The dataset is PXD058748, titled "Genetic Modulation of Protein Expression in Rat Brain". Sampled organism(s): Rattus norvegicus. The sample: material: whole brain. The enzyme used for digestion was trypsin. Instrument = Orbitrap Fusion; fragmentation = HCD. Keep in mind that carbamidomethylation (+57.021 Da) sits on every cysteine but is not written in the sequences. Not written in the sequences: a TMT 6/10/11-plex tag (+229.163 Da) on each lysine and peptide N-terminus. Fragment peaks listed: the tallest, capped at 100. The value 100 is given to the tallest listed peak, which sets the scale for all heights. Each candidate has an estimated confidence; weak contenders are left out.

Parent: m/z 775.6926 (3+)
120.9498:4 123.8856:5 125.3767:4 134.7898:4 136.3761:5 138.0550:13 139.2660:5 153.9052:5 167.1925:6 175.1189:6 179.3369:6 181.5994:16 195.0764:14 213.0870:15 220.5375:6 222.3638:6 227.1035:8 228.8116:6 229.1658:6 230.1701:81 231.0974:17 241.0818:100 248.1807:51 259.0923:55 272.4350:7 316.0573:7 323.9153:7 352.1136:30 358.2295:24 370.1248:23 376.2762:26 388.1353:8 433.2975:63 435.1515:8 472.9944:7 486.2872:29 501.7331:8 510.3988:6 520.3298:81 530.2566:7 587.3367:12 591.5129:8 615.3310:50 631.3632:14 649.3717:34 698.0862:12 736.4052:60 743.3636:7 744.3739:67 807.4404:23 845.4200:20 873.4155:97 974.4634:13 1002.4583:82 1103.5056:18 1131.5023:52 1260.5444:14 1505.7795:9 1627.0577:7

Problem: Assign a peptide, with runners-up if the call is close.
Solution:
1) QQEEEEEEEEASESGK	0.99

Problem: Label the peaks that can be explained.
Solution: y1 376.2762, y2 433.2975, y3 520.3298, y4 649.3717, y5 736.4052, y6 807.4404, b1 358.2295, b2 486.2872, b3 615.3310, b4 744.3739, b5 873.4155, b6 1002.4583, b7 1131.5023, b8 1260.5444, y4-H2O 631.3632, a3 587.3367, a5 845.4200, a6 974.4634, a7 1103.5056, int. EE-CO 231.0974, int. EE-H2O 241.0818, int. EE 259.0923, int. EEE-H2O 370.1248, int. EEE 388.1353, tag ion 230.1701

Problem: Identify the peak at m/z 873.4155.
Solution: The ion b5 accounts for m/z 873.4155: the first 5 residues (QQEEE), charge 1+.

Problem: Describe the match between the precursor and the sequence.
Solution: The theoretical value, m/z 775.6921, yields a relative error of +0.6 ppm.

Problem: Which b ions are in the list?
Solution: b1, b2, b3, b4, b5, b6, b7 and b8.

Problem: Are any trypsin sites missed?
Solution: No missed cleavages.